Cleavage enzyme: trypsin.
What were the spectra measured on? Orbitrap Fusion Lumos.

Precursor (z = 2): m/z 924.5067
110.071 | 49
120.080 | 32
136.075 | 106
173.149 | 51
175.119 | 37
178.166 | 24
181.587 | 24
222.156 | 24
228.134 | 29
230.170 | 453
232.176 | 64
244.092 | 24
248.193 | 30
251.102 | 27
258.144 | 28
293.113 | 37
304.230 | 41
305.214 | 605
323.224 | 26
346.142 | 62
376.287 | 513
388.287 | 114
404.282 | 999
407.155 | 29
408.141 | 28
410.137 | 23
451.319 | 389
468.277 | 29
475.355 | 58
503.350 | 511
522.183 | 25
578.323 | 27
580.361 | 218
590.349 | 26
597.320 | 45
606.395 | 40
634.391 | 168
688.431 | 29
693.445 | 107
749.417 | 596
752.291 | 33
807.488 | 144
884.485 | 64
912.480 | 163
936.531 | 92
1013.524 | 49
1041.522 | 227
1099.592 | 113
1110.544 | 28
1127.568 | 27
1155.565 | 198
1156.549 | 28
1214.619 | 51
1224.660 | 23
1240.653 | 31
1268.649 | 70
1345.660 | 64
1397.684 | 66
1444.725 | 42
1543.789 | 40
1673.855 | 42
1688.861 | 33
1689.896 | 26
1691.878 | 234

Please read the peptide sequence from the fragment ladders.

Precursor: m/z 924.5067; charge: 2+; neutral mass: 1846.999 Da.

y series read C-terminus first; origin at water plus a proton (19.018):
y1 451.319: +432.301 = K(+304.21)
y2 580.361: +129.042 = E
y3 693.445: +113.084 = L/I
y4 807.488: +114.043 = N
y5 936.531: +129.043 = E
y6 1099.592: +163.061 = Y
y7 1214.619: +115.027 = D
y8 1345.660: +131.041 = M
y9 1444.725: +99.065 = V
Beyond the last y ion, up to the whole peptide (MH+): 403.28 = V with the terminal +304.21

b series | from N-terminus | start H+ (1.007):
b1 404.282: +403.275 = V with the terminal +304.21
b2 503.350: +99.068 = V
b3 634.391: +131.041 = M
b4 749.417: +115.026 = D
b5 912.480: +163.063 = Y
b6 1041.522: +129.042 = E
b7 1155.565: +114.043 = N
b8 1268.649: +113.084 = L/I
b9 1397.684: +129.035 = E
The whole peptide (MH+ - H2O) lies 432.31 above the last b ion, matching K(+304.21)

The matched peptide is [TMTpro]-VVMDYENLEK[TMTpro], calculated mass 1847.000 Da. Caveat: nothing in these steps tells L from I.

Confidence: 99%
Explained peaks: 451.319 [y1]; 580.361 [y2]; 693.445 [y3]; 807.488 [y4]; 936.531 [y5]; 1099.592 [y6]; 1214.619 [y7]; 1345.660 [y8]; 1444.725 [y9]; 404.282 [b1]; 503.350 [b2]; 634.391 [b3]; 749.417 [b4]; 912.480 [b5]; 1041.522 [b6]; 1155.565 [b7]; 1268.649 [b8]; 1397.684 [b9]; 376.287 [a1]; 475.355 [a2]; 606.395 [a3]; 884.485 [a5]; 1013.524 [a6]; 1127.568 [a7]; 1240.653 [a8]; 228.134 [int NL]; 244.092 [int EN]; 293.113 [int YE]; 346.142 [int VMD]; 407.155 [int YEN]; 408.141 [int DYE]; 410.137 [int MDY]; 522.183 [int DYEN]; 136.075 [imm. Y]; 305.214 [tag ion]